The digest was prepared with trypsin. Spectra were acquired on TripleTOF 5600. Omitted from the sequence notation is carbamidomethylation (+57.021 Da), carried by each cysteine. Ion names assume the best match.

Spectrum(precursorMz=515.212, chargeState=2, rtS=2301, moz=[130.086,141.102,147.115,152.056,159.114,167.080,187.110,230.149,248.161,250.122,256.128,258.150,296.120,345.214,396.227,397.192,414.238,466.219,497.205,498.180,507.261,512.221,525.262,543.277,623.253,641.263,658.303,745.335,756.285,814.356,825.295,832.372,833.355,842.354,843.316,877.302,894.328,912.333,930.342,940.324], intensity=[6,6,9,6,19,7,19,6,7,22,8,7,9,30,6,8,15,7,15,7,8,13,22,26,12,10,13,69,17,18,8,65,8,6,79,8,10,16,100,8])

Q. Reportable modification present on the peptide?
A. Yes, the following: phosphorylation on S6.

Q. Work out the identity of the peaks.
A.
  130.086 y1-NH3
  147.115 y1
  159.114 a2
  187.110 b2
  230.149 y2-H2O
  248.161 y2
  256.128 b3-H2O
  345.214 y3
  414.238 y4-H3PO4
  466.219 p-H3PO4²⁺
  512.221 y4
  543.277 y5-H3PO4
  623.253 y5-H2O
  641.263 y5
  658.303 y6-H3PO4
  745.335 y7-H3PO4
  756.285 y6
  825.295 y7-H2O
  832.372 y8-H3PO4
  843.316 y7
  912.333 y8-H2O
  930.342 y8

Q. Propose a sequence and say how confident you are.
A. VSSDES(ph)PTK - 0.99

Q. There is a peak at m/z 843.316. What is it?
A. m/z 843.316 is y7: the last 7 residues (SDESPTK), charge 1+.